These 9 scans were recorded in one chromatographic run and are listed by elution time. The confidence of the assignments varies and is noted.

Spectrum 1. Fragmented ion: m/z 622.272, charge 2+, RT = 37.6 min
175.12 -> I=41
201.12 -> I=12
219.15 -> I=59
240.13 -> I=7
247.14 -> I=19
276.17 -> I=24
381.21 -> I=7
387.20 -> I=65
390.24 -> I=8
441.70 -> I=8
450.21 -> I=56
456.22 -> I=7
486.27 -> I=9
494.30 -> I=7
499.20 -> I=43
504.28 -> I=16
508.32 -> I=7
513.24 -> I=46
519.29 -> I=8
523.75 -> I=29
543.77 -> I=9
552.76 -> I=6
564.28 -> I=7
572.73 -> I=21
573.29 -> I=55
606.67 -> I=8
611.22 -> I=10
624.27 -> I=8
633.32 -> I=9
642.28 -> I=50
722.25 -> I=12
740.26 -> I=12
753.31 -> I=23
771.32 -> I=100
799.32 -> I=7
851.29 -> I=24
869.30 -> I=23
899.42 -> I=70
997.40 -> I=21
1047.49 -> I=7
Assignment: VFKEEGS(+79.97)PDR
Confidence: 99%
Ions assigned:
mz,ion
175.12,y1
219.15,a2
247.14,b2
276.17,int FK
387.20,y3
450.21,y8-H3PO4++
456.22,y4-H3PO4
486.27,b4-H2O
499.20,y8++
504.28,b4
513.24,y5-H3PO4
523.75,y9-H3PO4++
572.73,y9++
611.22,y5
633.32,b5
642.28,y6-H3PO4
722.25,y6-H2O
740.26,y6
771.32,y7-H3PO4
851.29,y7-H2O
869.30,y7
899.42,y8-H3PO4
997.40,y8

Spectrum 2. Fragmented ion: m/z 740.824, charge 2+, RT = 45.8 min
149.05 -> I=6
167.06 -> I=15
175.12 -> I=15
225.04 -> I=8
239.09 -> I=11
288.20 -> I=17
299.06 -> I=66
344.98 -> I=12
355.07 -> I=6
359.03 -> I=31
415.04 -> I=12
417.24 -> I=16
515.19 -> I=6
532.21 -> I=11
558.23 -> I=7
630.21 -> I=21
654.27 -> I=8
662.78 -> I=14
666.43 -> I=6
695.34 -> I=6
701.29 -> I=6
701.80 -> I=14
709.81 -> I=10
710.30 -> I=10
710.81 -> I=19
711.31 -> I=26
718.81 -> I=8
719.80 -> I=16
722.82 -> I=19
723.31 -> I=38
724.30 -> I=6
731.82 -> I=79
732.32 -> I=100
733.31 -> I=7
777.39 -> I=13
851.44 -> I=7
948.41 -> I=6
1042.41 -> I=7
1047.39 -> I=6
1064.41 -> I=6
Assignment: TNYNDRYDEIR with a sodium ion in place of a proton (+21.982 Da); the site is not settled
Confidence: 90%
Ions assigned:
mz,ion
175.12,y1
288.20,y2
417.24,y3
630.21,b5
695.34,y5
731.82,parent-H2O++
732.32,parent-NH3++
851.44,y6
1047.39,b8-NH3
1064.41,b8

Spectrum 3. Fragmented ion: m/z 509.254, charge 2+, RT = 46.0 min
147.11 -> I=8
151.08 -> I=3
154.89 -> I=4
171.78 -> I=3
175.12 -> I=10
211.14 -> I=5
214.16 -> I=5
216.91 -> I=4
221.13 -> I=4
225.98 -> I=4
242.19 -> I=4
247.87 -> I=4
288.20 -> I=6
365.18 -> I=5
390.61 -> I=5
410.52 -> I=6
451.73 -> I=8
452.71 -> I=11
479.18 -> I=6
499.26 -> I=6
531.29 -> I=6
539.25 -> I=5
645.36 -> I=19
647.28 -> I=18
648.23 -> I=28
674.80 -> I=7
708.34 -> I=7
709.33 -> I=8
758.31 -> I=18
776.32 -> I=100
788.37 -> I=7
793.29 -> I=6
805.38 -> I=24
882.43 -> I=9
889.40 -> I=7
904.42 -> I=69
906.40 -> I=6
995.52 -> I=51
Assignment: IKEWYEK plus a sodium ion in place of a proton (+21.982 Da), site not determined
Confidence: 90%
Ions assigned:
mz,ion
147.11,y1
242.19,b2
452.71,y6++
647.28,y4
758.31,y5-H2O
776.32,y5
904.42,y6

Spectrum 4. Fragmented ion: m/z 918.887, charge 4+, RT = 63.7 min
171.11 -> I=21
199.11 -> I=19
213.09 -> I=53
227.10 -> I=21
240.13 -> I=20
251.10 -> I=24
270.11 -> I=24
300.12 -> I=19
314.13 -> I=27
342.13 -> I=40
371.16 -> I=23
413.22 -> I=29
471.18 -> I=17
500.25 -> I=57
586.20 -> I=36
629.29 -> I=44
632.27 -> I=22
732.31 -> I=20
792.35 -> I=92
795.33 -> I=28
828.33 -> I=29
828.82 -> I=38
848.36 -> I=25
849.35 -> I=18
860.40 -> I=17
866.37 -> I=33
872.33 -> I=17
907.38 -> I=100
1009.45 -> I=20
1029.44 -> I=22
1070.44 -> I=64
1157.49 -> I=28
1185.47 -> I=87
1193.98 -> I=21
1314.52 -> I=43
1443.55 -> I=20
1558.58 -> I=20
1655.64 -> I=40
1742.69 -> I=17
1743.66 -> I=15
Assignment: TPGDFNYAYQKPESTTESPDEEDYDYESHEK via the M+1 peak
Confidence: 98%
Ions assigned:
mz,ion
171.11,a2
199.11,b2
213.09,int PD
227.10,int PE
270.11,int PGD
300.12,int SPD
314.13,int PES
342.13,int PDE
371.16,b4
413.22,y3
471.18,int PDEE
500.25,y4
586.20,int PDEED
629.29,y5
632.27,b6
792.35,y6
795.33,b7
828.33,y13++
828.82,y13++ iso1
848.36,b8-H2O
849.35,b8-NH3
866.37,b8
907.38,y7
1029.44,b9
1070.44,y8
1157.49,b10
1185.47,y9
1193.98,y20++
1314.52,y10
1443.55,y11
1558.58,y12
1655.64,y13
1742.69,y14

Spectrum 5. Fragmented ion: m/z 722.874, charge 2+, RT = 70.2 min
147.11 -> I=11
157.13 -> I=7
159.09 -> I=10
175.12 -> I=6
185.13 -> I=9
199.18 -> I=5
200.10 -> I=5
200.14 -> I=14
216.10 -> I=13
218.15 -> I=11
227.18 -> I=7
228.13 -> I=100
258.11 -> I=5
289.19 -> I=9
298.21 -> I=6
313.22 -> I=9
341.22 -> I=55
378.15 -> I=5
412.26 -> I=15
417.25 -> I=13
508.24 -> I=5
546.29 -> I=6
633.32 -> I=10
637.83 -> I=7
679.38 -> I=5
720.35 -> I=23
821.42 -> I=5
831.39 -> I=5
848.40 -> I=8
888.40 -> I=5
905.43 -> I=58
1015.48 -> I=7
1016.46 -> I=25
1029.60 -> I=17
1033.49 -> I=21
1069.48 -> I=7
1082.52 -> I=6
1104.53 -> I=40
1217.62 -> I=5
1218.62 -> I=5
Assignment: (+43.01)-ALLAQGQSSEQAAK
Confidence: 90%
Ions assigned:
mz,ion
147.11,y1
157.13,int LA-CO
185.13,int LA
199.18,int LL-CO
200.10,int AQ
200.14,a2
216.10,int QS
218.15,y2
227.18,int LL
228.13,b2
258.11,int EQ
289.19,y3
298.21,int LLA
313.22,a3
341.22,b3
412.26,b4
417.25,y4
508.24,y10-H2O++
546.29,y5
633.32,y6
720.35,y7
831.39,y8-NH3
848.40,y8
888.40,y9-NH3
905.43,y9
1015.48,y10-H2O
1016.46,y10-NH3
1033.49,y10
1104.53,y11
1217.62,y12
1218.62,y12 iso1

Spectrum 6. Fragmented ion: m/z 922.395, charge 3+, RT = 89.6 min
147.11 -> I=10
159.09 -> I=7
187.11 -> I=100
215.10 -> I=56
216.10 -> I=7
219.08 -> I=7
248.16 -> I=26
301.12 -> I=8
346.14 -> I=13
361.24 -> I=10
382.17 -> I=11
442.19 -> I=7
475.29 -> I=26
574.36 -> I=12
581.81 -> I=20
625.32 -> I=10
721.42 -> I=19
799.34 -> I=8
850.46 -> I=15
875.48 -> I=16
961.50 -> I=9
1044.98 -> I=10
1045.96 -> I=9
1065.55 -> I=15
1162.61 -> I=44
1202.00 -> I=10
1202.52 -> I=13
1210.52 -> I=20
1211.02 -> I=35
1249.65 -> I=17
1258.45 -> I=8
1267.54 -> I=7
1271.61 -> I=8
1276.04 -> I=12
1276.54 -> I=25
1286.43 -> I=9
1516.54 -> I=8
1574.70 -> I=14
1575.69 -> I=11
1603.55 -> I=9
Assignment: DVMSDETNNEETESPSQEFVNITK plus a sodium ion in place of a proton (+21.982 Da), site not determined
Confidence: 90%
Ions assigned:
mz,ion
147.11,y1
187.11,a2
215.10,b2
219.08,int MS
248.16,y2
346.14,b3
361.24,y3
442.19,int PSQE
475.29,y4
574.36,y5
581.81,y10++
625.32,y11++
721.42,y6
850.46,y7
961.50,y8-NH3
1044.98,y18++
1065.55,y9
1162.61,y10
1202.00,y21-NH3++
1210.52,y21++
1211.02,y21++ iso1
1249.65,y11
1258.45,a11
1267.54,y22-NH3++
1276.04,y22++
1276.54,y22++ iso1
1286.43,b11
1516.54,b13
1603.55,b14

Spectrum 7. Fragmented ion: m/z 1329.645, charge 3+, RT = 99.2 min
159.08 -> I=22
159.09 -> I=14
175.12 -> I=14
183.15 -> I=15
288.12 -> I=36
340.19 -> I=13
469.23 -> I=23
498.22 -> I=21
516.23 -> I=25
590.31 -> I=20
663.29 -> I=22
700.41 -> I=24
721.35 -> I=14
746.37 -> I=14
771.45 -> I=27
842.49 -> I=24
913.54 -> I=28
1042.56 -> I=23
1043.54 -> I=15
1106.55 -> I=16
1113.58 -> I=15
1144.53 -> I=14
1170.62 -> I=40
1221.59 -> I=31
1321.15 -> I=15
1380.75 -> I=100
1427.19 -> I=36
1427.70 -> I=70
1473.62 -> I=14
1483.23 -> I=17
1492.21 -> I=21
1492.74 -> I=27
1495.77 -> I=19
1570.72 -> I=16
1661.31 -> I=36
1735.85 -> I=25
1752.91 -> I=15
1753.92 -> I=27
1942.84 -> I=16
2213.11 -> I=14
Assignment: SAELDFPLEEPDSLGGDSGSLDEKDPLGAEAAAGALGQVR via the M+3 peak
Confidence: 90%
Ions assigned:
mz,ion
159.08,b2
175.12,y1
288.12,b3
340.19,int PLE
469.23,int PLEE
498.22,b5-H2O
516.23,b5
663.29,b6
700.41,y7
771.45,y8
842.49,y9
913.54,y10
1042.56,y11
1106.55,y23++
1113.58,y12
1170.62,y13
1321.15,y28++
1380.75,y15
1427.19,y30++
1427.70,y30++ iso1
1483.23,y31-NH3++
1495.77,y16
1661.31,y34++
1752.91,y18
1753.92,y18 iso1

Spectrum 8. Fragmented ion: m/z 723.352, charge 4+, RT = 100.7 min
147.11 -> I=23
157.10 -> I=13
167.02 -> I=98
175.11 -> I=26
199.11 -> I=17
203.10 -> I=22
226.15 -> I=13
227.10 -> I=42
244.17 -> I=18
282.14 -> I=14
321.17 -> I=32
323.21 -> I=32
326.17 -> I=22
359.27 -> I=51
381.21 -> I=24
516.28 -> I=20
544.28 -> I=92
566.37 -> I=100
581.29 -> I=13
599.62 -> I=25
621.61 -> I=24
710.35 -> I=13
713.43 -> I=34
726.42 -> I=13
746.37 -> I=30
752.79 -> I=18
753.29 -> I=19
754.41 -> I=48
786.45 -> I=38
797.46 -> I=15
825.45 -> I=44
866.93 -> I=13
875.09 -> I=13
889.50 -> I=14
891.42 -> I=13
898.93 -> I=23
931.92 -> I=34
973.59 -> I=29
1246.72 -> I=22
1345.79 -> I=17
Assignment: FAIYETMRDYMTKDSQGPLPFYSK via the M+2 peak
Confidence: 35%
Ions assigned:
mz,ion
147.11,y1
199.11,y3++
321.17,y5++
544.28,y4
754.41,y6

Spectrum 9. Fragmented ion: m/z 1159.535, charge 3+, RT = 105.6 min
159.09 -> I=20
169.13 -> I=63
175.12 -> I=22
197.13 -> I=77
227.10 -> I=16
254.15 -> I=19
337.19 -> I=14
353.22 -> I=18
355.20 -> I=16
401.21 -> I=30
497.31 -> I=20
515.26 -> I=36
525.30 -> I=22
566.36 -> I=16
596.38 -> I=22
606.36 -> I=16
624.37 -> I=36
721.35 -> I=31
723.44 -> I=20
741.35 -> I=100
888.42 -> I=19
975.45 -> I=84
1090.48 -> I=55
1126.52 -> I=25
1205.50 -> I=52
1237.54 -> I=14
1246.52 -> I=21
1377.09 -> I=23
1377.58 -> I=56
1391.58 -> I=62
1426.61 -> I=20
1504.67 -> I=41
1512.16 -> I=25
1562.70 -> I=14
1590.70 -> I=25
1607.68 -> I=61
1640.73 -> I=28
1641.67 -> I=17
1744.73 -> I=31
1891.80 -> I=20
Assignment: VPVGTGLVFDEQLNDFHCLWDDSFPENPER via the M+1 peak
Confidence: 90%
Next best: VPVGTGLVFDEQLN(+0.98)DFHCLWDDSFPENPER 5%
The extra dalton could be deamidation or an isotope peak.
Ions assigned, assuming the first:
mz,ion
159.09,immonium W
169.13,a2
175.12,y1
197.13,b2
227.10,int PE
254.15,int PVG
353.22,b4
355.20,int PVGT
401.21,y3
515.26,y4
525.30,int PVGTGL
596.38,a7
606.36,b7-H2O
624.37,b7
723.44,b8
741.35,y6
888.42,y7
975.45,y8
1090.48,y9
1205.50,y10
1377.09,y22++
1377.58,y22++ iso1
1391.58,y11
1426.61,y23++
1504.67,y12
1590.70,y27++
1607.68,y13
1744.73,y14
1891.80,y15

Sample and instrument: The sample was taken from Rattus norvegicus. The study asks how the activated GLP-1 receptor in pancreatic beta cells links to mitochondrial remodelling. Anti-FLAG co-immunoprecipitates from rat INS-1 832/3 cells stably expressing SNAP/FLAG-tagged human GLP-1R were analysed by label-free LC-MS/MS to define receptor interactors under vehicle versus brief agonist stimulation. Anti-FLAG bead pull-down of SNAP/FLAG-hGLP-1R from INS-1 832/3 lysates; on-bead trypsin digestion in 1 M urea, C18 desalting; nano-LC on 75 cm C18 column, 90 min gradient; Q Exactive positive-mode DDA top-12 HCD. The protease here was trypsin. Fragmentation was carried out by HCD, with Q Exactive as the instrument.